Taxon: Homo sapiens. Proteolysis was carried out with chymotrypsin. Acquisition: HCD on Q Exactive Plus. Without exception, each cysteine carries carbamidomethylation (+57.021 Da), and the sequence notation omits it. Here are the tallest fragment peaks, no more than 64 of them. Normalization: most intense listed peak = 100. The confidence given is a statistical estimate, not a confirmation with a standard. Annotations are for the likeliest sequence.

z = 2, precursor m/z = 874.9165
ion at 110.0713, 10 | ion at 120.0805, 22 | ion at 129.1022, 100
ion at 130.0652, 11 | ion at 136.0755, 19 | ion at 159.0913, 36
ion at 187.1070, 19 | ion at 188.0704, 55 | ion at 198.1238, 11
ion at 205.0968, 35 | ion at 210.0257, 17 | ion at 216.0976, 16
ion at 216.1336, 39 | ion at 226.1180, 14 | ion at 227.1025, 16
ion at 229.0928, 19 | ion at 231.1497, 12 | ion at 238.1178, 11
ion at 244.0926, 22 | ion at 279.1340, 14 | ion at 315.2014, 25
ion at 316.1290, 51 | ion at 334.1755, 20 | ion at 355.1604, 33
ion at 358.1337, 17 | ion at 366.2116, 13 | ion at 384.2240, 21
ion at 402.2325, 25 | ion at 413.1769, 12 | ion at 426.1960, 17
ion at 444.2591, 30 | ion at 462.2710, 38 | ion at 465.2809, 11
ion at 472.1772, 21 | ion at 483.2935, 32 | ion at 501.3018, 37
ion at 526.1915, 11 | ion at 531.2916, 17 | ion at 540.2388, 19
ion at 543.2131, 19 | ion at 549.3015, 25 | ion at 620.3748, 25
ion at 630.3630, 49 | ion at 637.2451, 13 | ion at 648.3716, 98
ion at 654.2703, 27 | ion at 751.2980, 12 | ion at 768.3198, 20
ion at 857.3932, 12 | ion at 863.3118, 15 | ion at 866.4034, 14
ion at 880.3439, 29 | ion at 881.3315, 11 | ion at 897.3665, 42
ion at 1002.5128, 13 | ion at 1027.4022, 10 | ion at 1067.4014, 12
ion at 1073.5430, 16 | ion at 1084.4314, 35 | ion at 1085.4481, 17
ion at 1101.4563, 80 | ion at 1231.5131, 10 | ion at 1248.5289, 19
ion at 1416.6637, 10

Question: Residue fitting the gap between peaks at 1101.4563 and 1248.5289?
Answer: The gap equals 147.0726 and corresponds to phenylalanine (F), which has a residue mass of 147.0684.

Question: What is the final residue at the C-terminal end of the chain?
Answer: W (tryptophan).

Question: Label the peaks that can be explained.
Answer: y1 +W (205.0968) | y9 (1101.4563) | y10 +F (1248.5289) | b2 +VS (187.1070) | b3 +K (315.2014) | b4 +S (402.2325) | b5 +V (501.3018) | b6 +F (648.3716) | b9 +PEQ (1002.5128) | y2-H2O (316.1290) | y9-NH3 (1084.4314) | y10-NH3 (1231.5131) | b4-H2O (384.2240) | b5-H2O (483.2935) | b6-H2O (630.3630) | a6 (620.3748) | p-NH3^2 (866.4034) | internal SK-H2O (198.1238) | internal NE-CO (216.0976) | internal SK (216.1336) | internal PE (227.1025) | internal NN (229.0928) | internal NE (244.0926) | internal SVF (334.1755) | internal PEQ (355.1604) | internal NNE (358.1337) | internal PEQA (426.1960) | internal KSVF (462.2710) | internal NNNE (472.1772) | internal PEQAN (540.2388) | Imm-F (120.0805) | Imm-W (159.0913)

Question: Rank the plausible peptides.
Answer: VSKSVFPEQANNNEW
Confidence in the match: 99%

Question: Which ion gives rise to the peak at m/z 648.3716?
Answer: The peak at m/z 648.3716 is b6: the first 6 residues (VSKSVF), charge 1+.